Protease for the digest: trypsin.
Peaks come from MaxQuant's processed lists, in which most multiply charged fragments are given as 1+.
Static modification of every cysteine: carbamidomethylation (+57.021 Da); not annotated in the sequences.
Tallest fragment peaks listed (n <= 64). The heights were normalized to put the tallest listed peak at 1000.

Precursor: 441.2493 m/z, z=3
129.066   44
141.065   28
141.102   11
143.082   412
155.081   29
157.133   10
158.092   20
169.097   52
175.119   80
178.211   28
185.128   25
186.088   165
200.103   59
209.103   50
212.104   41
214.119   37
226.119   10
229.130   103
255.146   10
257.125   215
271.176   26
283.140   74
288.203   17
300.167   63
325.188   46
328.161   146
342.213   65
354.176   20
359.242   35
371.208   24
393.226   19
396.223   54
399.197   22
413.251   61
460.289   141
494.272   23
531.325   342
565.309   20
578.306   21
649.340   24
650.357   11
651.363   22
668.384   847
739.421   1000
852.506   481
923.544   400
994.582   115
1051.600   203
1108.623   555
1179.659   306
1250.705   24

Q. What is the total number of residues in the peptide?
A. Its length is 15 residues.

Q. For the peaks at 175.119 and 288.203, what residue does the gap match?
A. Taking the difference yields 113.084, in agreement with leucine or isoleucine (L/I), residue mass 113.084.

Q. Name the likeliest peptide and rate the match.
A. AAAGGAALAHATALR
Est. probability: 0.99

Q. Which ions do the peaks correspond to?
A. [(739.421, "y7"), (668.384, "y6"), (1108.623, "y12"), (852.506, "y8"), (143.082, "b2"), (923.544, "y9"), (531.325, "y5"), (1179.659, "y13"), (257.125, "internal AAGG"), (1051.600, "y11"), (186.088, "internal AGG"), (328.161, "b5"), (460.289, "y4"), (994.582, "y10"), (175.119, "y1"), (342.213, "y3-NH3"), (300.167, "a5"), (200.103, "internal AAG"), (209.103, "internal AH"), (129.066, "internal AG"), (214.119, "b3"), (359.242, "y3"), (271.176, "y2-NH3"), (185.128, "internal AL"), (1250.705, "y14"), (399.197, "b6"), (651.363, "y6-NH3"), (158.092, "y1-NH3"), (565.309, "b8-H2O"), (393.226, "internal ALAH"), (288.203, "y2"), (157.133, "internal AL-CO")]

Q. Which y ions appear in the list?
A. y1, y2, y3, y4, y5, y6, y7, y8, y9, y10, y11, y12, y13 and y14.

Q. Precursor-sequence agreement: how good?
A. -0.1 ppm, based on a calculated m/z of 441.2494.